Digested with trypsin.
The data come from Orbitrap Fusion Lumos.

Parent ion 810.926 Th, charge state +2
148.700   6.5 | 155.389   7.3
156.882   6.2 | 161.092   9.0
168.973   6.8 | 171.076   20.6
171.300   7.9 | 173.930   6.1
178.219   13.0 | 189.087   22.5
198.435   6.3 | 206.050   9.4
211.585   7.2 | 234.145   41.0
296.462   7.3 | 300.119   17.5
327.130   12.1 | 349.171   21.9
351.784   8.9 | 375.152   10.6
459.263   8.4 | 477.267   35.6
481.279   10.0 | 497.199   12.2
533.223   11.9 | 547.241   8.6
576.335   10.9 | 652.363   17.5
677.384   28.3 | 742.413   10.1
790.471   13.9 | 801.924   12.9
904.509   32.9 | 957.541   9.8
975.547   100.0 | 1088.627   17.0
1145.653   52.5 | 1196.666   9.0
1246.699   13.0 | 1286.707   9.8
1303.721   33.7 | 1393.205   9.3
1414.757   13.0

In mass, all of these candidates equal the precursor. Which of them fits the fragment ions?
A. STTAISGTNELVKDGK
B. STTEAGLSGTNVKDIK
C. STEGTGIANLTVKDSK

C, namely STEGTGIANLTVKDSK. The counts of b and y ions that match are 1 for A, 2 for B and 16 for C.

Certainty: 99%
Assignments: y9 (975.55) | y11 (1145.65) | y2 (234.15) | y4 (477.27) | y13 (1303.72) | y8 (904.51) | y6 (677.38) | b2 (189.09) | y3 (349.17) | b2-H2O (171.08) | b3-H2O (300.12) | y13²⁺ (652.36) | y10 (1088.63) | y7 (790.47) | y12 (1246.70) | y14-H2O (1414.76) | prec-H2O²⁺ (801.92) | b6 (533.22) | y5 (576.34) | b4 (375.15) | y9-H2O (957.54) | a2 (161.09)